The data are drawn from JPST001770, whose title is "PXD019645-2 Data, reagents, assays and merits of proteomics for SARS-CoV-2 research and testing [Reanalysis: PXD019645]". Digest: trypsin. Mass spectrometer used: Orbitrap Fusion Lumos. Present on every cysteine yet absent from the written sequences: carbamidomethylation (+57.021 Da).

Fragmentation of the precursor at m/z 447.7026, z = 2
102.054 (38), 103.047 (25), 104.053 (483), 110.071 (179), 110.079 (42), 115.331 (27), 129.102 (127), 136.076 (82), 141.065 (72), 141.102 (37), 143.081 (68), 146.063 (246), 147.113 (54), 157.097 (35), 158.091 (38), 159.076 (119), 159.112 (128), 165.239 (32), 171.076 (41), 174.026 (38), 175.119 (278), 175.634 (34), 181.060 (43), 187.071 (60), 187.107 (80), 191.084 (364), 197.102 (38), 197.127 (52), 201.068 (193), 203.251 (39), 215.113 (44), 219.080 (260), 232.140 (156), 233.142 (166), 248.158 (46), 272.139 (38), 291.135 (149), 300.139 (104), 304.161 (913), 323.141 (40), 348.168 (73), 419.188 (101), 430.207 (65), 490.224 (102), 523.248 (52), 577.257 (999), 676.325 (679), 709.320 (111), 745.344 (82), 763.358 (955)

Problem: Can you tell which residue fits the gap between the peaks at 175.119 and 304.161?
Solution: Spacing 129.042 -> glutamate (E), residue mass 129.043.

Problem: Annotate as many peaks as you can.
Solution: 175.119 y1 +R, 304.161 y2 +E, 419.188 y3 +D, 490.224 y4 +A, 577.257 y5 +S, 676.325 y6 +V, 763.358 y7 +S, 219.080 b2 +MS, 158.091 y1-NH3, 745.344 y7-H2O, 201.068 b2-H2O, 300.139 b3-H2O, 191.084 a2, 141.065 int SA-H2O, 159.076 int SA, 159.112 int SV-CO, 187.071 int AD, 187.107 int SV, 102.054 immonium E, 104.053 immonium M

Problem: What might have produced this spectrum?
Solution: MSVSADER [confident]